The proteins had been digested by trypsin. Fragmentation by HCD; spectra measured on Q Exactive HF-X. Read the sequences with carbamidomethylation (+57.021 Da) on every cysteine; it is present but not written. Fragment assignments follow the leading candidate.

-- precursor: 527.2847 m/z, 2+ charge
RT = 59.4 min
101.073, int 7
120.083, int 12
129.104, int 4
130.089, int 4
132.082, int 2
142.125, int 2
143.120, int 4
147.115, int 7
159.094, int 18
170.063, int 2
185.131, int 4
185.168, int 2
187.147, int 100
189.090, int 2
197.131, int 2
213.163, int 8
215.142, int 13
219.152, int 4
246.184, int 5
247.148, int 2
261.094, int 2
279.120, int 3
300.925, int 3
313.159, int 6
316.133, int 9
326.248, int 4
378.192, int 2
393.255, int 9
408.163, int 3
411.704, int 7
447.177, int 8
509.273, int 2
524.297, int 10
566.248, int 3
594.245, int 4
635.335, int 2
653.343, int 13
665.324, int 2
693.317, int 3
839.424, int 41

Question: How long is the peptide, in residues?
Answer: 8 residues.

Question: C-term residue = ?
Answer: Lysine, K.

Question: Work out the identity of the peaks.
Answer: {"147.115": "y1", "246.184": "y2", "393.255": "y3", "524.297": "y4", "653.343": "y5", "839.424": "y6", "215.142": "b2", "129.104": "y1-H2O", "130.089": "y1-NH3", "635.335": "y5-H2O", "411.704": "y6-NH3²⁺", "197.131": "b2-H2O", "187.147": "a2", "219.152": "int(FV-CO)", "247.148": "int(FV)", "261.094": "int(EM)", "279.120": "int(MF)", "316.133": "int(WE)", "378.192": "int(MFV)", "408.163": "int(EMF)", "447.177": "int(WEM)", "594.245": "int(WEMF)", "120.083": "immonium F", "159.094": "immonium W"}

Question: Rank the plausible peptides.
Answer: TLWEMFVK
Chance of being right: 0.99
Other contenders: none found

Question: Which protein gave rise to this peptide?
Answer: ATP-dependent DNA helicase RecQ (BTBSAS_110092, A0A1D2LUS6, Brochothrix thermosphacta), residues 467 to 474.

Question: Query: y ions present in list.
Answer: y1, y2, y3, y4, y5 and y6.

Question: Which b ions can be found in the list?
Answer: b2.